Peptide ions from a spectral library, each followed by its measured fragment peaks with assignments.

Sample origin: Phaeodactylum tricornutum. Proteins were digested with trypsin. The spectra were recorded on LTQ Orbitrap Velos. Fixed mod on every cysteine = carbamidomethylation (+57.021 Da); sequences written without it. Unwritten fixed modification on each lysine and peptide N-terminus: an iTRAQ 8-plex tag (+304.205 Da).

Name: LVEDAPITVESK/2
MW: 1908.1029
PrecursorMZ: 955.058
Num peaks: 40
139.087 9
141.095 14
143.101 14
145.109 22
147.109 17
149.116 10
157.097 9
159.103 9
161.110 14
175.119 11
183.150 9
201.184 47
203.184 27
205.190 16
219.194 36
221.194 20
223.201 9
288.203 12
294.181 21 internal PIT-H2O
304.226 13
305.209 39 cleaved tag
312.192 12 internal PIT
390.298 16 a1
418.293 100 b1
431.197 6
451.315 25 y1
517.362 39 b2
538.346 26 y2
540.302 7 internal PITVE
646.403 17 b3
667.388 19 y3
761.431 72 b4
766.458 7 y4
804.477 8 a5
832.467 46 b5
867.511 14 y5
911.402 7
937.384 11
1042.605 8 b7
1077.648 20 y7
Estimated probability: 99%

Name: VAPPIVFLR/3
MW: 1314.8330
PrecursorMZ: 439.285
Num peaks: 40
141.101 6
143.100 4
144.044 10
145.103 4
145.106 4
147.109 4
153.108 10
175.119 13 y1
183.149 11 internal PI-CO
200.119 37
201.184 4
211.144 8 internal PI
219.194 6
238.161 4
271.175 5 y2-NH3
272.201 7
286.156 4
286.687 7
288.203 3 y2
305.209 15
310.212 6 internal PIV
372.741 15 y6++
376.283 10 a1
404.277 73 b1
418.246 4 y3-NH3
421.268 25 y7++
435.272 15 y3
447.320 7 a2
451.315 14
457.281 4 internal PIVF
461.298 4
474.315 5
475.315 100 b2
534.339 38 y4
598.383 9
604.335 4
647.423 22 y5
727.456 4 y6-NH3
744.476 90 y6
841.528 13 y7
Estimated probability: 99%

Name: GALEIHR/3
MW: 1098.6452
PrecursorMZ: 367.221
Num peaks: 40
102.055 20 imm E
110.071 13 imm H
153.108 37
156.592 6 y2++
157.133 4
158.081 9
160.088 6
161.111 5
162.095 5
163.098 6
164.107 7
175.119 41 y1
201.184 4
213.134 6 y3++
215.139 6 internal LE-CO
243.134 4 internal LE
252.145 5
265.141 4
268.651 10 y4-H2O++
295.151 12 y2-NH3
305.209 4 cleaved tag
312.177 38 y2
330.206 12
348.216 12
361.229 4
362.231 74 b1
405.273 38 a2
408.236 5 y3-NH3
425.261 52 y3
432.266 5
433.268 100 b2
451.316 4
518.357 6 a3
536.294 18 y4-H2O
537.285 5 y4-NH3
546.352 25 b3
554.305 71 y4
667.388 15 y5
675.394 14 b4
795.446 9
Estimated probability: 99%